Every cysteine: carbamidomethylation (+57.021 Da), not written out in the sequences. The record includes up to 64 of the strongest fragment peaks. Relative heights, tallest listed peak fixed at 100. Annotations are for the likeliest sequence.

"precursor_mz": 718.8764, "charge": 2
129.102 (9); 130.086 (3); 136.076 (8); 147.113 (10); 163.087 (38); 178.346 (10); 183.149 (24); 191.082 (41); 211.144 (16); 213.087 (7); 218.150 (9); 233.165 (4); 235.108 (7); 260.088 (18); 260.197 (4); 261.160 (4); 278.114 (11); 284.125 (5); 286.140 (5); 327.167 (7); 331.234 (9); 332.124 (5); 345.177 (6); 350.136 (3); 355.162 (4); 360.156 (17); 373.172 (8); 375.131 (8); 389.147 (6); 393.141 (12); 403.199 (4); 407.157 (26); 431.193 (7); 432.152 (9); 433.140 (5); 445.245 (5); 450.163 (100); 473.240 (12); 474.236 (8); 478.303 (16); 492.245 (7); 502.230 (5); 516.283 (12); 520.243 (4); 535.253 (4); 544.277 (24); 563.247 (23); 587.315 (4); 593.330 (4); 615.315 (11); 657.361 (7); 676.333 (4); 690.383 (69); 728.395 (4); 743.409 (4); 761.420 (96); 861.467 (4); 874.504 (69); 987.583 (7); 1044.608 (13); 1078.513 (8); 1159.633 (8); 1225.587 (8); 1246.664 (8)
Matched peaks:
y1-H2O	129.102
y1-NH3	130.086
y1	147.113
a1	163.087
b1	191.082
internal PD	213.087
y2	218.150
internal FL-CO	233.165
internal SDG	260.088
internal FL	261.160
b2	278.114
internal APD	284.125
internal DGL	286.140
y3	331.234
internal PDF	360.156
internal SDGL	373.172
b3-H2O	375.131
b3	393.141
internal APDF	431.193
b4-H2O	432.152
b4	450.163
internal PDFL	473.240
y4	478.303
a5	535.253
internal PDFLA	544.277
b5	563.247
y5	593.330
b6	676.333
y6	690.383
y7-H2O	743.409
y7	761.420
y8	874.504
y9	987.583
y10	1044.608
y11	1159.633
y12	1246.664
Peptide call: (+43.01)-FSDGLIAPDFLAK
Chance of being right: 90%
Close rivals: nothing close
Modified residues: carbamylation on the N-terminus
Calculated monoisotopic mass: 1435.7347 Da
Precursor error: +2.4 ppm
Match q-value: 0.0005
Residues whose order the peaks leave open: none

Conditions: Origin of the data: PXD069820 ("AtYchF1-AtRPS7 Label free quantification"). The sample is from Arabidopsis thaliana. Recorded for this sample: material: whole seedlings; time: 11 days old. Digest: trypsin. Acquired on Orbitrap Fusion Lumos with HCD.